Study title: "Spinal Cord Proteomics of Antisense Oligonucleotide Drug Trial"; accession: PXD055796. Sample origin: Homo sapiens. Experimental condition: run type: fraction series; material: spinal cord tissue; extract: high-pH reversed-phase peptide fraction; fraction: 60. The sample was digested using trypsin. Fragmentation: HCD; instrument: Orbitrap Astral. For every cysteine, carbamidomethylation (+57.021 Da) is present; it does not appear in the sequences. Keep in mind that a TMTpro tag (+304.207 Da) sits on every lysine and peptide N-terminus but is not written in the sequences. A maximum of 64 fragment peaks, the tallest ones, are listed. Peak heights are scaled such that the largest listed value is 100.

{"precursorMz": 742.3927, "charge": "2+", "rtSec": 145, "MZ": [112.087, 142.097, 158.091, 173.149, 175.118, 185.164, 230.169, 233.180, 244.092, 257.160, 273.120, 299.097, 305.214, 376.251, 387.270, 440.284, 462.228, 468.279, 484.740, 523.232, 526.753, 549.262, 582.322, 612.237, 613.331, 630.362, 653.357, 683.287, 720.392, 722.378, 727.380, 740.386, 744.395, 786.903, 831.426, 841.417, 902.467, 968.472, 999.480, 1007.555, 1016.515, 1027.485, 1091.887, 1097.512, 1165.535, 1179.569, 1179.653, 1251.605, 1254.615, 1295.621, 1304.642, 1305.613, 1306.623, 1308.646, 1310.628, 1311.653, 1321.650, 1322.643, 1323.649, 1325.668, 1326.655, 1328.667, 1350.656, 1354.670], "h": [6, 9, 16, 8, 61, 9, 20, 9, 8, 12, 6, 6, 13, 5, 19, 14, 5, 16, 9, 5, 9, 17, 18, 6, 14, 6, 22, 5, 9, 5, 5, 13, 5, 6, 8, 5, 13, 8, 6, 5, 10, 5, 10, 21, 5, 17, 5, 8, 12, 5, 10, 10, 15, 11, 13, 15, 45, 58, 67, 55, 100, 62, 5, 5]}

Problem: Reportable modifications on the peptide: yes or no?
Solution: No, none.

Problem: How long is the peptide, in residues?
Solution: 10 residues.

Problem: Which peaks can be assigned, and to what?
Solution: 175.118: y1, 387.270: y3, 630.362: y5, 744.395: y6, 831.426: y7, 902.467: y8, 1016.515: y9, 468.279: b1, 582.322: b2, 653.357: b3, 740.386: b4, 968.472: b6, 1097.512: b7, 158.091: y1-NH3, 257.160: y2-NH3, 613.331: y5-NH3, 727.380: y6-NH3, 999.480: y9-NH3, 722.378: b4-H2O, 440.284: a1, 273.120: int. NAS, 112.087: immonium R-NH3, 305.214: cleaved tag

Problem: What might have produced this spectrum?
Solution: YNASNNELVR, probability 0.99

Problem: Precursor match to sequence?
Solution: Using the theoretical m/z of 742.3948, one obtains an error of -2.9 ppm.

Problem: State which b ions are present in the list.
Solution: b1, b2, b3, b4, b6 and b7.